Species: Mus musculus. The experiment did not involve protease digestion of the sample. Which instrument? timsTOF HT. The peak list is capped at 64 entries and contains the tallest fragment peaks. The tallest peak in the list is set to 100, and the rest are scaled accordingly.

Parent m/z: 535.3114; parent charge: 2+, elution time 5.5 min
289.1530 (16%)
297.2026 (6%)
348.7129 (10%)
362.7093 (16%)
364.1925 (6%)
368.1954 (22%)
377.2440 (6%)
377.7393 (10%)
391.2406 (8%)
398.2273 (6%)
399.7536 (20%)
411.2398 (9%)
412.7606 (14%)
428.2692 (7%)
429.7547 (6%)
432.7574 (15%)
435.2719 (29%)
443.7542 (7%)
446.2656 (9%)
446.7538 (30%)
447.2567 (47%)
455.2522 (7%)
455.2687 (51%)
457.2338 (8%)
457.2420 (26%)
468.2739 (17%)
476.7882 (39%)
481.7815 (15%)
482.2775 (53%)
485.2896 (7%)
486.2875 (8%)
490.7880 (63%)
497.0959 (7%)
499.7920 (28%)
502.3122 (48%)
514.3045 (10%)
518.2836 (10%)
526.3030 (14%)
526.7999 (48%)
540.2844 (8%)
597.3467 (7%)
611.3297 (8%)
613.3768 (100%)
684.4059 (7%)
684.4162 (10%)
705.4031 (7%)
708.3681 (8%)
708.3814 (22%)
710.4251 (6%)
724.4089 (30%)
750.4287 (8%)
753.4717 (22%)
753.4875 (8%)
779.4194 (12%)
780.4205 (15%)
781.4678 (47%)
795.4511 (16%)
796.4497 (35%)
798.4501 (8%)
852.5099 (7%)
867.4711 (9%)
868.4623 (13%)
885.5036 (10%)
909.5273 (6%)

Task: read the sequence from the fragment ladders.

The precursor is at m/z 535.3114, its charge is 2+, and its neutral mass is 1068.608 Da.

Take water plus a proton (19.018) as the start and read the y series from the C-terminus:
y? 289.1530: +270.1352 = maybe N + R; order not shown
y? 457.2420: +168.0890 = maybe A + P; order not shown
y? 798.4501: +341.2081 = an open gap
Whole peptide (MH+) minus the last y ion: 271.17 = an open gap

b series, read from the N-terminus, beginning at a proton (1.007):
b? 428.2692: +427.2619 = an open gap
b? 485.2896: +57.0204 = G
b? 613.3768: +128.0872 = K
b? 710.4251: +97.0483 = P
b? 781.4678: +71.0427 = A
b? 909.5273: +128.0595 = Q
What remains between the final b ion and the whole peptide (MH+, less water)? 142.08 = a mass that would fit A + A

Across the two ladders, b 428.2692 to the complement of y 798.4501: 156.10 = R

Together the steps give [271.17 Da]RGKPAQ[142.08 Da], with each open stretch written as its mass.

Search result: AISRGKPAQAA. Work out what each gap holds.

AIS weighs 271.153, for the gap of 271.17.
AA weighs 142.074, for the gap of 142.08.
Its calculated mass is 1068.604 Da, and the precursor gives 1068.608.

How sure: near certain, 99%
Peak assignments: y3+ (289.1530); int(PAQA) (368.1954); b8++ (391.2406); b4-NH3+ (411.2398); b4+ (428.2692); b9-H2O++ (446.2656); b9-NH3++ (446.7538); b9++ (455.2687); y5+ (457.2420); b10-H2O++ (481.7815); b10-NH3++ (482.2775); b5+ (485.2896); b10++ (490.7880); y10++ (499.7920); precursor-H2O++ (526.3030); precursor-NH3++ (526.7999); b6+ (613.3768); b7+ (710.4251); a8+ (753.4717); b8+ (781.4678); y8+ (798.4501); y9-H2O+ (867.4711); y9-NH3+ (868.4623); y9+ (885.5036); b9+ (909.5273)